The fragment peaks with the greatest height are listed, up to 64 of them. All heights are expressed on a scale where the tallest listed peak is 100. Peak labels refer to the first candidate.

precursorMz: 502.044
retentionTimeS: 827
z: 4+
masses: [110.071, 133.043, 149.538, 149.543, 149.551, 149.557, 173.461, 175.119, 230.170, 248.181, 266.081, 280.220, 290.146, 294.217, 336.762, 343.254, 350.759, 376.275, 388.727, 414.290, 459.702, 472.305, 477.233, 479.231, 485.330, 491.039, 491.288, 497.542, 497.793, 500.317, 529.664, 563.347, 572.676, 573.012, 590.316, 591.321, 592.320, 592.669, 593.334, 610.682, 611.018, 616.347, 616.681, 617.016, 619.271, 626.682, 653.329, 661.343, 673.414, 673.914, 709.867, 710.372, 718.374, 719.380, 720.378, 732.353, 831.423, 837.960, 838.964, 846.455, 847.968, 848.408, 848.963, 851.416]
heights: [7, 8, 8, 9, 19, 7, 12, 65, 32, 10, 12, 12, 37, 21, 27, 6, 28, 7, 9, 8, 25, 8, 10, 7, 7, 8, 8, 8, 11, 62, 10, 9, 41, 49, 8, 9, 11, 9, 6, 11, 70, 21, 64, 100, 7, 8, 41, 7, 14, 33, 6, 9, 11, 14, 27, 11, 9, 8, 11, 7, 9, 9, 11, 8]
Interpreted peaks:
ion	m/z
y1	175.119
whole tag	230.170
y2	290.146
b1 2+	294.217
b2 2+	350.759
y4 2+	388.727
precursor-H2O 4+	497.542
precursor-H2O 4+ 13C	497.793
b5 2+	500.317
b8 3+	529.664
b9 3+	572.676
b9 3+ 13C	573.012
b10 3+	611.018
internal-EK[TMT6plex]E	616.347
y9 2+	653.329
y10 2+	709.867
y10 2+ 13C	710.372
Proposed peptide: [TMT6plex]-K[TMT6plex]LPSDTEK[TMT6plex]EDR (almost certain, 99%)
Modifications: a TMT 6/10/11-plex tag on the N-terminus, a TMT 6/10/11-plex tag on K1 and a TMT 6/10/11-plex tag on K8 | Formula: C78[13C]12H152N19[15N]3O28 | Matched intensity: 44% | Bond coverage: 7 of 10 | Protein: Reticulon-4 (RTN4, Q9NQC3) | Location: 980-990 | Neutral mass: 2004.147 Da | Residues the ladder does not order: P3-D5, T6-E7

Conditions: Taxon: Homo sapiens. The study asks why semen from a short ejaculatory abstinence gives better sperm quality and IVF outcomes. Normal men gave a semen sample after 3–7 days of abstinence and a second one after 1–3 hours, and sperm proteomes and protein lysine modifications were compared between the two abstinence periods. Experimental condition: material: sperm from semen; clinical group: normal. Protein digestion was performed with trypsin. The mass spectrometer used was Orbitrap Fusion, with HCD as the fragmentation method.